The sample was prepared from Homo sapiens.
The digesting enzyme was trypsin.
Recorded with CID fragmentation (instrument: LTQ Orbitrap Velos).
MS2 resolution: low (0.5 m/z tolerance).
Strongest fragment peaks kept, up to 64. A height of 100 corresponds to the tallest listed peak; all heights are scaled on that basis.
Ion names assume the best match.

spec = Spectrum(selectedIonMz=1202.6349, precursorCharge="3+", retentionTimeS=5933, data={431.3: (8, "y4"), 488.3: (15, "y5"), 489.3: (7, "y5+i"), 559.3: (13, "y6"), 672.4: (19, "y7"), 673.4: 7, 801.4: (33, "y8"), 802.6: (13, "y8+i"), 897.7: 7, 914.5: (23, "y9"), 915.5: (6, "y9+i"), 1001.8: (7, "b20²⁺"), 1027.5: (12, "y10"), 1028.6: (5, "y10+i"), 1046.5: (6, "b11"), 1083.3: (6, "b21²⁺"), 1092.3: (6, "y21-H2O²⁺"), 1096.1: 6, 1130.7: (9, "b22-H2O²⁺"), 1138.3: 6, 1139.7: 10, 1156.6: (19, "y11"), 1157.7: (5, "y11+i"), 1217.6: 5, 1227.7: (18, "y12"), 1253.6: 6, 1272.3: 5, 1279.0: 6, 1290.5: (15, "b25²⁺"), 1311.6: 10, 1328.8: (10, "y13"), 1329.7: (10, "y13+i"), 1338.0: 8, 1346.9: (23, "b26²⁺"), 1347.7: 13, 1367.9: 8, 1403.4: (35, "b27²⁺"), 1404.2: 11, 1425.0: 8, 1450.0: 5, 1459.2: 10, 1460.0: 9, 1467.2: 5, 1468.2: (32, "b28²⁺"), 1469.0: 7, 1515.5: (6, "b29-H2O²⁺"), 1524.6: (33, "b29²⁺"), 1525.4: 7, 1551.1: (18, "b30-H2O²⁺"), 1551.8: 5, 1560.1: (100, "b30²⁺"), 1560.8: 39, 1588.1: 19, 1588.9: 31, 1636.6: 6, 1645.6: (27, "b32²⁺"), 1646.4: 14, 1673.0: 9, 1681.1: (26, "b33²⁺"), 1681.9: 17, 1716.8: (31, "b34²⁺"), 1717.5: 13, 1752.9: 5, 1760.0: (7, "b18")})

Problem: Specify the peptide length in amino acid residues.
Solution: Its length is 35 residues.

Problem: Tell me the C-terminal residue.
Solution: Arginine (R).

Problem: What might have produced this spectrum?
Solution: {"GNYAERVGAGAPVYLAAVLEYLTAEILELAGNAAR": "99%"}

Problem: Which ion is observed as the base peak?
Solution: The ion observed at m/z 1560.1 is b30²⁺. It represents the first 30 residues (GNYAERVGAGAPVYLAAVLEYLTAEILELA), charge 2+.